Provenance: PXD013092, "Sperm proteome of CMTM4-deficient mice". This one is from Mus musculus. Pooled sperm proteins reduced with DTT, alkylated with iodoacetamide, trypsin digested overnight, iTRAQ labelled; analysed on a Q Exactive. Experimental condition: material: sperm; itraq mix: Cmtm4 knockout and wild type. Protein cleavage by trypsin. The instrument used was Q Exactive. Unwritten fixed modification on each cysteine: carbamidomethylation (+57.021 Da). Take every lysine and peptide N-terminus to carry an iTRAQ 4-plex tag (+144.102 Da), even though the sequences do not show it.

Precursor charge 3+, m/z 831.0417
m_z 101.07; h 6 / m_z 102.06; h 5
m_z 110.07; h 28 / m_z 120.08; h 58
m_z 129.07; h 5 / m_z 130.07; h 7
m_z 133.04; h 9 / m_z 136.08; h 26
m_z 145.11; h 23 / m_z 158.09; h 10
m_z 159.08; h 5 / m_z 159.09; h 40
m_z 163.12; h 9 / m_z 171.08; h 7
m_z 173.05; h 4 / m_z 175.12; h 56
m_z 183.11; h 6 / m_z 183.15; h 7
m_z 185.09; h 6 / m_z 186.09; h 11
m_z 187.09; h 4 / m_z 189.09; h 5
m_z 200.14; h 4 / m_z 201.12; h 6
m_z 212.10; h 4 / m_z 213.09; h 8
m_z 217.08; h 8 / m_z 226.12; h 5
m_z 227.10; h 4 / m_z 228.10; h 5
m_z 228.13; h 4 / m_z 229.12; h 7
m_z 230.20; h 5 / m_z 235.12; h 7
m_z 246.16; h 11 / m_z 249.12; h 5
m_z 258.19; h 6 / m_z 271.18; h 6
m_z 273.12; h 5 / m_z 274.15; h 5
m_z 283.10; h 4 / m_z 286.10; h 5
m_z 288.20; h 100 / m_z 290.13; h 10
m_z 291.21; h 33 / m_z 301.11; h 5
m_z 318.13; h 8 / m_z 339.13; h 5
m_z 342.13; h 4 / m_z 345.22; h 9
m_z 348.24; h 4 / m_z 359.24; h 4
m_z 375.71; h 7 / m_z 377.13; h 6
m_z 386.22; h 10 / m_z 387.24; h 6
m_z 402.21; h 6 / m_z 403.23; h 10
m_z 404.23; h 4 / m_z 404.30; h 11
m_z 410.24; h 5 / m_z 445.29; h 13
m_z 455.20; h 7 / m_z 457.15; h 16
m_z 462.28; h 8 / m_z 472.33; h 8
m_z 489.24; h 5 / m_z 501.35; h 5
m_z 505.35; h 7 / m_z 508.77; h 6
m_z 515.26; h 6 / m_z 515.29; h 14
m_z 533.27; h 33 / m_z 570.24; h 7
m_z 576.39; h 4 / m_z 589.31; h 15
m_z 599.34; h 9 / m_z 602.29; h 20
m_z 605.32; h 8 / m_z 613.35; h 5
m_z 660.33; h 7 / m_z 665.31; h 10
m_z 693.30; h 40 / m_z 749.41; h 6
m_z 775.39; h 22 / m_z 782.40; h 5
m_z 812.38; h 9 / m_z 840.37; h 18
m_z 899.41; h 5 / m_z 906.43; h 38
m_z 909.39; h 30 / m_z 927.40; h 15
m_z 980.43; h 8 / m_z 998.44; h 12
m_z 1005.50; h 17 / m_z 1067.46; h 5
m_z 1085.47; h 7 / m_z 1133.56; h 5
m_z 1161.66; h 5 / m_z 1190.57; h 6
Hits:
#1 TGTECFSASTDGQVMWWDIR 99%
Modified residues: only the fixed ones
Explained intensity: 63%
Bonds covered: 17 of 19
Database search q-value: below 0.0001
Neutral mass: 2490.103 Da
Order not fixed by the main ion series: G2-T3, T10-D11
Labelled peaks:
101.07,immonium Q
102.06,immonium E
120.08,immonium F
133.04,immonium C(cam)
145.11,intact tag
158.09,y1-NH3
159.08,int(GT)
159.09,immonium W
171.08,int(ST-H2O)
173.05,int(DG)
175.12,y1
186.09,int(GQ)
189.09,int(ST)
200.14,int(QV-CO)
201.12,int(DI-CO)
217.08,int(TD)
228.13,int(QV)
229.12,int(DI)
246.16,b1
271.18,y2-NH3
288.20,y2
290.13,int(MW-CO)
301.11,int(DGQ)
318.13,int(MW)
386.22,b3-H2O
403.23,y3
404.23,b3
515.26,b4-H2O
533.27,b4
589.31,y4
665.31,a5
693.30,b5
775.39,y5
812.38,a6
840.37,b6
899.41,a7
906.43,y6
909.39,b7-H2O
927.40,b7
980.43,b8-H2O
998.44,b8
1005.50,y7
1067.46,b9-H2O
1085.47,b9
1133.56,y8
1190.57,y9